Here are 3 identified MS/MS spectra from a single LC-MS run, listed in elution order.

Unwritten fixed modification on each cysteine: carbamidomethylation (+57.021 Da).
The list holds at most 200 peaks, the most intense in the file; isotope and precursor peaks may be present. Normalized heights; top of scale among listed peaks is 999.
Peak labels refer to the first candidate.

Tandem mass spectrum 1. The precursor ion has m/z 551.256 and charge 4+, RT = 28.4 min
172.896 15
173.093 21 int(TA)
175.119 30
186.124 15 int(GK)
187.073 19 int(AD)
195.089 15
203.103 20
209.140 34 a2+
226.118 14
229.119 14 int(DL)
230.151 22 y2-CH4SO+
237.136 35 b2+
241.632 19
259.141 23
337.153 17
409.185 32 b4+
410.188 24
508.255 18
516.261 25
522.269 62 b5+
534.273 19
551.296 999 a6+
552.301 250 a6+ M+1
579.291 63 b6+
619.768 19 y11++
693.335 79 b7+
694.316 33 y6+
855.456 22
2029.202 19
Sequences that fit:
#1 HVGDLGNVTADEN[Deamidated]GKADVDM[Oxidation]K, probability 90%

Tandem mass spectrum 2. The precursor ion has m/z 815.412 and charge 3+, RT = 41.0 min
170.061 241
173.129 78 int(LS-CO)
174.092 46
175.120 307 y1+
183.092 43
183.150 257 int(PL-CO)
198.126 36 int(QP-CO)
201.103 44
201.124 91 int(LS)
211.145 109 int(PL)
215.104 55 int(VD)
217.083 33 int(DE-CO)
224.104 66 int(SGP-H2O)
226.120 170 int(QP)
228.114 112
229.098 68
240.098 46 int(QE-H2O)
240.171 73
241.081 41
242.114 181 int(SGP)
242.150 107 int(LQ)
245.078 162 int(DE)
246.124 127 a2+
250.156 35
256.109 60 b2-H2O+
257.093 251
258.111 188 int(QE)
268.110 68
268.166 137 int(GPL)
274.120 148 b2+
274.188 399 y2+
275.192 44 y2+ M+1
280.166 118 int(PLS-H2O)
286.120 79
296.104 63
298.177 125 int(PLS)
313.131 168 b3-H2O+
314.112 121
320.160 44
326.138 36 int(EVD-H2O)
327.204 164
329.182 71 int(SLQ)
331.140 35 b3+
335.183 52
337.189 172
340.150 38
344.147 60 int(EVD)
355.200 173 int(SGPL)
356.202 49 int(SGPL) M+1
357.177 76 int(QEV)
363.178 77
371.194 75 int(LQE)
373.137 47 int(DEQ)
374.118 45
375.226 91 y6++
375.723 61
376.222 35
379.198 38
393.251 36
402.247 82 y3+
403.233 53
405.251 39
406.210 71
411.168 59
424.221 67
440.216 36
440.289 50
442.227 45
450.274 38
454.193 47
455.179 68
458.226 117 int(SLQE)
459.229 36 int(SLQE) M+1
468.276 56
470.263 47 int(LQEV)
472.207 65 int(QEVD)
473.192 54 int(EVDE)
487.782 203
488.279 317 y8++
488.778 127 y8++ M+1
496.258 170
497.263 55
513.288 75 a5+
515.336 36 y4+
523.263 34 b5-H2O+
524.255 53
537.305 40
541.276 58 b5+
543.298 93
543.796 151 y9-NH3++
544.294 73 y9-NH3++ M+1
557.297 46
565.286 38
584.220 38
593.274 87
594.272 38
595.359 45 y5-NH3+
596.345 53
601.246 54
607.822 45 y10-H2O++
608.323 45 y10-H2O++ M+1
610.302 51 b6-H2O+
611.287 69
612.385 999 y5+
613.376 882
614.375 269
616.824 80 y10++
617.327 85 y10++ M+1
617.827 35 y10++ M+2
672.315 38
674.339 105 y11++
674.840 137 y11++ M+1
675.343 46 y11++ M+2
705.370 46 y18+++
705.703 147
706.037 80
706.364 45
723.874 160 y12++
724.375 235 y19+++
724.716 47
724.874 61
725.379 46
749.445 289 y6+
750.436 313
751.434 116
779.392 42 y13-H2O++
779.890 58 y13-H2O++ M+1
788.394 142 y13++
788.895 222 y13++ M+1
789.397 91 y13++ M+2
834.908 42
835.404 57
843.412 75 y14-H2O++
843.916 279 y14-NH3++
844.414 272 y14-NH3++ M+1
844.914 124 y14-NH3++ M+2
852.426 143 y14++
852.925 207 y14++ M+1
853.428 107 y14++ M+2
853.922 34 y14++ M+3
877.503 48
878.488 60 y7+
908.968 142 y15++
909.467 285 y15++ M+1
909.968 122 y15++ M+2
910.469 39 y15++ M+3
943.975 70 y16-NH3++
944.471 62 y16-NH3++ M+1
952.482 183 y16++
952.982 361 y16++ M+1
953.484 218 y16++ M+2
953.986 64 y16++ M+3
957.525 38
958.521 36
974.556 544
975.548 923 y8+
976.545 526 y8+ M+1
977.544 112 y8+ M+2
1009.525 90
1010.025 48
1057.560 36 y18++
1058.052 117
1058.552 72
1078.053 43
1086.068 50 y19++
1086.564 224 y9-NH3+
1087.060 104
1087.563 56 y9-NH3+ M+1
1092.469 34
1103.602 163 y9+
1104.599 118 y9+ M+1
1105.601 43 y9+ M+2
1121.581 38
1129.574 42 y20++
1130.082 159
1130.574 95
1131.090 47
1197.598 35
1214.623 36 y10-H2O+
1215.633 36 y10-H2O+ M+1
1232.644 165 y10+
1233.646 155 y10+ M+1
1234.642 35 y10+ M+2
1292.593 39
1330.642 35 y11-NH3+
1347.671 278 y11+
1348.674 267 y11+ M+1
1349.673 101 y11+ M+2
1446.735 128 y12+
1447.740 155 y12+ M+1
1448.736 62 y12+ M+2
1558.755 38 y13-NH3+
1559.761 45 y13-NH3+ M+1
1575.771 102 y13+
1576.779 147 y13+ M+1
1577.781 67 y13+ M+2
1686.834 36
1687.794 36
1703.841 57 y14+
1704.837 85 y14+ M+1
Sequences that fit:
#1 WSGPLSLQEVDEQPQ[Deamidated]HPLQVR, probability 85%
#2 WSGPLSLQEVDEQ[Deamidated]PQHPLQVR, probability 10%
#3 WSGPLSLQEVDEQPQHPLQ[Deamidated]VR, probability 5%
The peaks do not settle the modification site.

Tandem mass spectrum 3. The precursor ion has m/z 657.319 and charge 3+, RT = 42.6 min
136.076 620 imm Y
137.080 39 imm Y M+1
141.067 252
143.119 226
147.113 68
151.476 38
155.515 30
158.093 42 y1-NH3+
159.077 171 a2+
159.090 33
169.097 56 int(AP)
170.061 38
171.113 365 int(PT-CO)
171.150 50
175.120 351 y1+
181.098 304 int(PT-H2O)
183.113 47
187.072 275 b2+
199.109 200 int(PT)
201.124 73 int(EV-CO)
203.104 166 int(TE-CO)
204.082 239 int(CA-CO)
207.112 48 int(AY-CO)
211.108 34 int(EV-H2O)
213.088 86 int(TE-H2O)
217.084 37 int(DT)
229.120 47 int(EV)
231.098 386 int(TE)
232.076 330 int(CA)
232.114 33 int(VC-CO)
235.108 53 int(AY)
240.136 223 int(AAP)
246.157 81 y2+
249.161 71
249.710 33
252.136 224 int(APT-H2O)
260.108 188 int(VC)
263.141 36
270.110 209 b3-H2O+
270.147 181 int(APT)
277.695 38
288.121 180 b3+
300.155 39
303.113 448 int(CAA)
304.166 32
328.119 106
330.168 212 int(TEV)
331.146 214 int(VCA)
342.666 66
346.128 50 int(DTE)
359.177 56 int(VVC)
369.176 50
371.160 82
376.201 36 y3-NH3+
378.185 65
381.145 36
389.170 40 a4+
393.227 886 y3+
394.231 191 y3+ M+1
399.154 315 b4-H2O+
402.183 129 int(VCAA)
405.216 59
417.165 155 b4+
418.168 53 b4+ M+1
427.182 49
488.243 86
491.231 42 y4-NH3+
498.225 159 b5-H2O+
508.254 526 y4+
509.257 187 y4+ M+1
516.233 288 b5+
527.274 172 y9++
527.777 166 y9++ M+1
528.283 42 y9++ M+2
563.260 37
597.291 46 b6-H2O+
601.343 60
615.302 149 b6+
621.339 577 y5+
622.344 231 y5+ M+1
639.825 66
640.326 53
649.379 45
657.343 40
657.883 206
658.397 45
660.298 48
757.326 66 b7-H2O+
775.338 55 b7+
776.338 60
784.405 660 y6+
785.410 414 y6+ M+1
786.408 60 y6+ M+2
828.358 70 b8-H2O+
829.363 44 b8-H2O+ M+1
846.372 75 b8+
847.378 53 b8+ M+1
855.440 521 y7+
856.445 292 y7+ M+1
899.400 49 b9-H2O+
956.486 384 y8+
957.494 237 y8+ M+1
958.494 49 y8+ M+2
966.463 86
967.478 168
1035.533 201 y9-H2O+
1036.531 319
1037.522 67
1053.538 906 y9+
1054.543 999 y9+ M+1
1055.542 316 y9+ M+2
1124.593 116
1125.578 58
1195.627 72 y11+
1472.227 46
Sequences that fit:
#1 ADTEVVCAAPTAYIDFAR, probability 99%

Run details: Enzyme: trypsin. Instrument | Q Exactive HF.